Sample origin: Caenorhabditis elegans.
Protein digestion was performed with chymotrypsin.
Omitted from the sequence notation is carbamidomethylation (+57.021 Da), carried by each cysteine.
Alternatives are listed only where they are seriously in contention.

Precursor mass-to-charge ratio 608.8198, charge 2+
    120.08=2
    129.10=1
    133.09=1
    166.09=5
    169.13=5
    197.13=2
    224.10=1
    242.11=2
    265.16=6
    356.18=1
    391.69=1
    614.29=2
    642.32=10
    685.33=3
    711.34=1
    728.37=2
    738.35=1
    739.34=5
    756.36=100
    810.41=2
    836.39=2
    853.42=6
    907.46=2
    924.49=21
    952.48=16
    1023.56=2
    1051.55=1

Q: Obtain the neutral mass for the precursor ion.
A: The m/z less the proton mass (1.00728), all multiplied by 2, is 1215.625 Da.

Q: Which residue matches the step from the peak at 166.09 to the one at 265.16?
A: It works out to 99.07, which fits valine (V) (residue mass 99.07).

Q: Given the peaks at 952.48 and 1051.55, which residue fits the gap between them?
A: Subtraction gives 99.07, which matches the residue mass of valine (V) (99.07).

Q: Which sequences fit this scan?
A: AAIRDDNPVVF [very strong]

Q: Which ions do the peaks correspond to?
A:
120.08  imm. F
166.09  y1
169.13  int(PV-CO)
197.13  int(PV)
265.16  y2
642.32  b6
728.37  a7
738.35  b7-H2O
739.34  b7-NH3
756.36  b7
836.39  b8-NH3
853.42  b8
924.49  a9
952.48  b9
1023.56  a10
1051.55  b10